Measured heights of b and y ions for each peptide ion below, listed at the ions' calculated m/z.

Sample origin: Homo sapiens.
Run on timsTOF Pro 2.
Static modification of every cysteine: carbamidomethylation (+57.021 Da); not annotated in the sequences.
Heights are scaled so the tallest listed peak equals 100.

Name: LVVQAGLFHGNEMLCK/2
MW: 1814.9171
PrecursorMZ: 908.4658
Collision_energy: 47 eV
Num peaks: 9
440.287 100 b4+
511.324 8 b5+
794.354 53 y6+
851.375 61 y7+
965.557 50 b9+
988.434 45 y8+
1305.608 43 y11+
1376.645 54 y12+
1509.788 8 b14+

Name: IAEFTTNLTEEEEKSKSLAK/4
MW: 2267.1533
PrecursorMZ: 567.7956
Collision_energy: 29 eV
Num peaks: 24
314.171 90 b3+
381.248 64 y7++
418.266 63 y4+
445.769 95 y8++
461.239 71 b4+
510.290 85 y9++
574.812 81 y10++
633.393 51 y6+
639.333 100 y11++
663.335 71 b6+
689.857 89 y12++
746.399 98 y13++
761.488 68 y7+
777.378 59 b7+
803.420 93 y14++
853.944 52 y15++
890.462 42 b8+
890.531 33 y8+
904.468 25 y16++
969.471 75 b17++
978.002 87 y17++
1019.573 20 y9+
1148.616 43 y10+
1378.706 61 y12+

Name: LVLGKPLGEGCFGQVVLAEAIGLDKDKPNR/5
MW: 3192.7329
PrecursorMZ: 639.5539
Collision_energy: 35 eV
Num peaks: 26
383.265 40 b4+
386.215 67 y3+
511.360 74 b5+
514.310 45 y4+
521.786 61 y9++
562.810 58 b11++
578.328 61 y10++
678.367 76 y12++
713.886 8 y13++
757.432 55 y6+
770.428 57 y14++
778.419 100 b15++
819.962 98 y15++
827.953 74 b16++
869.497 52 y16++
872.458 65 y7+
907.561 45 b9+
984.535 36 b19++
985.543 44 y8+
1042.564 65 y9+
1124.613 70 b11+
1155.648 21 y10+
1226.685 18 y11+
1328.703 23 b13+
1355.728 54 y12+
1453.296 7 b28++

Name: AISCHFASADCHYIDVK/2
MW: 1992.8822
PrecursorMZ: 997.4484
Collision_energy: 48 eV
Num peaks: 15
246.181 100 y2+
569.250 66 b5+
716.318 52 b6+
774.414 44 y6+
874.388 31 b8+
934.445 56 y7+
945.425 64 b9+
1049.472 10 y8+
1060.452 56 b10+
1120.509 28 y9+
1207.541 49 y10+
1278.578 38 y11+
1357.541 40 b12+
1425.647 48 y12+
1520.604 60 b13+

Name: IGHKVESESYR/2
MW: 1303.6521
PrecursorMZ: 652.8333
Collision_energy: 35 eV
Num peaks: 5
425.214 17 y3+
436.267 35 b4+
535.335 7 b5+
869.400 100 y7+
1191.575 22 y10+

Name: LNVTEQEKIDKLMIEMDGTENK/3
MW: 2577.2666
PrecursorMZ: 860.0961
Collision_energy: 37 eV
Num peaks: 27
228.134 71 b2+
261.156 51 y2+
327.203 29 b3+
428.250 15 b4+
491.246 42 y4+
548.267 40 y5+
640.797 70 y11++
649.851 67 b11++
663.294 26 y6+
685.352 45 b6+
704.844 8 y12++
706.393 100 b12++
771.913 61 b13++
794.335 61 y7+
828.455 49 b14++
923.378 34 y8+
958.497 41 b16++
1011.498 47 y17++
1016.010 19 b17++
1036.462 76 y9+
1055.573 48 b9+
1126.543 51 y19++
1159.566 19 b20++
1167.502 47 y10+
1170.600 26 b10+
1176.077 92 y20++
1280.586 16 y11+

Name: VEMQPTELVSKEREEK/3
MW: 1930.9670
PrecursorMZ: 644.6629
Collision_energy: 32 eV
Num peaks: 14
360.159 16 b3+
488.217 30 b4+
674.359 28 y11++
686.318 13 b6+
690.342 12 y5+
722.886 100 y12++
786.915 26 y13++
818.437 3 y6+
852.435 44 y14++
893.438 24 b15++
905.469 30 y7+
916.957 3 y15++
1004.537 13 y8+
1444.764 18 y12+

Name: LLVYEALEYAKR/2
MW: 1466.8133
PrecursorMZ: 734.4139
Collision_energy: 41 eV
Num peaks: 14
227.175 61 b2+
326.244 42 b3+
374.251 52 y3+
537.314 52 y4+
618.350 36 b5+
666.357 60 y5+
689.387 58 b6+
779.441 58 y6+
802.471 43 b7+
850.478 100 y7+
931.513 33 b8+
979.521 80 y8+
1142.584 44 y9+
1241.652 53 y10+

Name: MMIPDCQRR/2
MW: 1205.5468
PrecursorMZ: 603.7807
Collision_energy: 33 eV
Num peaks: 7
263.088 100 b2+
376.172 48 b3+
588.252 29 b5+
619.309 28 y4+
831.389 52 y6+
944.473 27 y7+
1032.442 45 b8+

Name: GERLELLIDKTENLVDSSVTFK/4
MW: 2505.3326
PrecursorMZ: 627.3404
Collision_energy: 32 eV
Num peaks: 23
294.181 25 y2+
349.695 41 b6++
395.229 17 y3+
406.237 18 b7++
520.293 27 b9++
555.295 27 y10++
581.329 16 y5+
585.299 15 b5+
634.864 26 b11++
668.361 14 y6+
698.383 19 b6+
699.385 13 b12++
734.388 16 y13++
756.407 24 b13++
783.388 100 y7+
811.467 24 b7+
812.949 21 b14++
848.444 16 y15++
882.457 20 y8+
904.986 20 y16++
924.551 21 b8+
1007.029 18 b18++
1039.578 13 b9+

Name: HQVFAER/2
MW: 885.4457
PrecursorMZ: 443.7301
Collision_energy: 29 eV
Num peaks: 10
266.125 50 b2+
304.162 37 y2+
365.193 41 b3+
375.199 16 y3+
512.262 30 b4+
522.267 65 y4+
583.299 38 b5+
621.336 100 y5+
712.341 42 b6+
749.394 92 y6+

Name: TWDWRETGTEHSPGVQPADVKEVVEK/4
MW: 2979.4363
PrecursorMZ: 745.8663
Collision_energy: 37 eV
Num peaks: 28
415.753 65 y7++
473.266 23 y8++
557.311 46 y10++
631.775 54 b10++
699.385 48 y13++
700.305 46 b11++
731.430 42 y6+
743.821 100 b12++
745.342 58 b5+
747.912 44 y14++
791.428 5 y15++
792.347 58 b13++
820.858 52 b14++
859.957 79 y16++
870.392 52 b15++
934.422 77 b16++
945.525 14 y8+
975.432 40 b7+
982.948 46 b17++
1003.513 23 y19++
1016.562 57 y9+
1032.453 33 b8+
1113.615 18 y10+
1125.514 41 b20++
1189.562 48 b21++
1241.674 12 y11+
1262.544 6 b10+
1486.635 27 b12+